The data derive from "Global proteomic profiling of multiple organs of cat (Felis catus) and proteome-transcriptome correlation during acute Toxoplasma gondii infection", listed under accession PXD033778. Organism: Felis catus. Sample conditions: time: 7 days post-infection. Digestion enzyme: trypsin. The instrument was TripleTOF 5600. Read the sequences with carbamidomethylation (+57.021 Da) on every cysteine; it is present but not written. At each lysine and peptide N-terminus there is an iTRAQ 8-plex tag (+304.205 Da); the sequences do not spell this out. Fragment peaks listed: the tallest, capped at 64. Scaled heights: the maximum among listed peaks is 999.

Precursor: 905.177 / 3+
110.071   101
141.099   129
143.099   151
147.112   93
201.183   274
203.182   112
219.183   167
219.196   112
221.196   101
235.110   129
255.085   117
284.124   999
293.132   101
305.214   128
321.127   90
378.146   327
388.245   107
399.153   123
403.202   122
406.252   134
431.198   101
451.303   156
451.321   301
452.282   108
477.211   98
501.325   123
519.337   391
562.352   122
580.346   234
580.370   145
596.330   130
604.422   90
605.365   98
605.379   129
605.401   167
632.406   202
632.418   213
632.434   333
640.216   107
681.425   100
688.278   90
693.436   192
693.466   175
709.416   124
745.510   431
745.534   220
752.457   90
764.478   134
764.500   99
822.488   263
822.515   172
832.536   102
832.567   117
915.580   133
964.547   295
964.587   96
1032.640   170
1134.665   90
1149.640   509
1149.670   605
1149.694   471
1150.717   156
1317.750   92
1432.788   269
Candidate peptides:
- TILLSTTDPADFAVAEALEK (confidence 0.99)
Elemental formula: C108[13C]14H201N27[15N]2O39
Theoretical neutral mass: 2712.5047 Da
Backbone bonds with an ion: 14 of 19
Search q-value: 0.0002
Organism: Felis catus
Stretches of unproven order: T6-D8, P9-A10, A13-V14, A15-E16
Marked peaks:
m/z 284.124: DPA internal
m/z 305.214: tag ion
m/z 406.252: b(1)
m/z 451.321: y(1)
m/z 501.325: b(2)-18
m/z 519.337: b(2)
m/z 562.352: y(2)-18
m/z 580.370: y(2)
m/z 604.422: a(3)
m/z 632.434: b(3)
m/z 693.436: y(3)
m/z 745.510: b(4)
m/z 764.478: y(4)
m/z 832.536: b(5)
m/z 915.580: b(6)-18
m/z 964.547: y(6)
m/z 1134.665: y(8)
m/z 1149.670: b(8)
m/z 1317.750: b(10)
m/z 1432.788: b(11)